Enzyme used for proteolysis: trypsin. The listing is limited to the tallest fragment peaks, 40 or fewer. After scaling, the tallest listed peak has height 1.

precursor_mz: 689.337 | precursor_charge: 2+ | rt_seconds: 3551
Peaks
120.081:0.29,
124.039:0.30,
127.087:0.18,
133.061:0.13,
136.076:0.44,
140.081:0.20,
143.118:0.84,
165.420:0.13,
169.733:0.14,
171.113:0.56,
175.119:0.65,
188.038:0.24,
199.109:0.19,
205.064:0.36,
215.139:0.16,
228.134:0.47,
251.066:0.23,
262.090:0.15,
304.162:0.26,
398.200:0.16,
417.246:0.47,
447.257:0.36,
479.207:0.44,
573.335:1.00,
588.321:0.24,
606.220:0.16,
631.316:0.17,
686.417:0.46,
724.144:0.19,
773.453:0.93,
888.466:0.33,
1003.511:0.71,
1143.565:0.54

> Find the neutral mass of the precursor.
A neutral mass of 1376.659 Da follows from (m/z − 1.00728) × 2.

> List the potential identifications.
{"GIGM(+15.99)DDSLGVLER": 0.99}

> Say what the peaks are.
a2: 143.118
b2: 171.113
y1: 175.119
internal GM(+15.99): 205.064
b3: 228.134
y2: 304.162
y3: 417.246
y5: 573.335
y6: 686.417
y7: 773.453
y9: 1003.511
y11-CH4SO: 1143.565

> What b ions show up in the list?
b2 and b3.

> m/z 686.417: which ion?
The ion y6 accounts for m/z 686.417: the last 6 residues (LGVLER), charge 1+.